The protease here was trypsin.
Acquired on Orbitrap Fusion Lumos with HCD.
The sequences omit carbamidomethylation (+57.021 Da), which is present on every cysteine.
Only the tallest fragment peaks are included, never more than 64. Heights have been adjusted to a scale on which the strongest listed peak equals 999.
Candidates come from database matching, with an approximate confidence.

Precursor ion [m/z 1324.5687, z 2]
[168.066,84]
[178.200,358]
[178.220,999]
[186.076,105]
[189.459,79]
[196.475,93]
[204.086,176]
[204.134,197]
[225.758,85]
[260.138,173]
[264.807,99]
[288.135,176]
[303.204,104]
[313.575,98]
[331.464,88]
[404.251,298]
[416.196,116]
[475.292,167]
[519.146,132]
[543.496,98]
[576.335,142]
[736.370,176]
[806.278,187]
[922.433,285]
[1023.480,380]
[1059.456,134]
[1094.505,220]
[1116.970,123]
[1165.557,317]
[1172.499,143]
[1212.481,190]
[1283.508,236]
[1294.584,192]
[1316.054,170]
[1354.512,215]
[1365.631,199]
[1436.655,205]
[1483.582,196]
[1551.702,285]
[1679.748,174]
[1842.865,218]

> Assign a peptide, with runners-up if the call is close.
TWQDCDYKDAAEAATGECTATVGK, secure, 99%

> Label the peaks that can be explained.
y(2)+ (204.134), a(2)+ (260.138), b(2)+ (288.135), y(3)+ (303.204), y(4)+ (404.251), b(3)+ (416.196), y(5)+ (475.292), y(6)+ (576.335), y(7)+ (736.370), b(6)+ (806.278), y(9)+ (922.433), y(10)+ (1023.480), y(20)++ (1059.456), y(11)+ (1094.505), y(21)++ (1116.970), y(12)+ (1165.557), y(22)-NH3++ (1172.499), b(9)+ (1212.481), b(10)+ (1283.508), y(13)+ (1294.584), prec-NH3++ (1316.054), b(11)+ (1354.512), y(14)+ (1365.631), y(15)+ (1436.655), b(12)+ (1483.582), y(16)+ (1551.702), y(18)+ (1842.865)

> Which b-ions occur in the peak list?
b2, b3, b6, b9, b10, b11 and b12.

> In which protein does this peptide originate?
Cystatin kininogen-type domain-containing protein (KNG1, G7MK69), residues 90 to 113.

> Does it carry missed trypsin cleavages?
1 (after K8).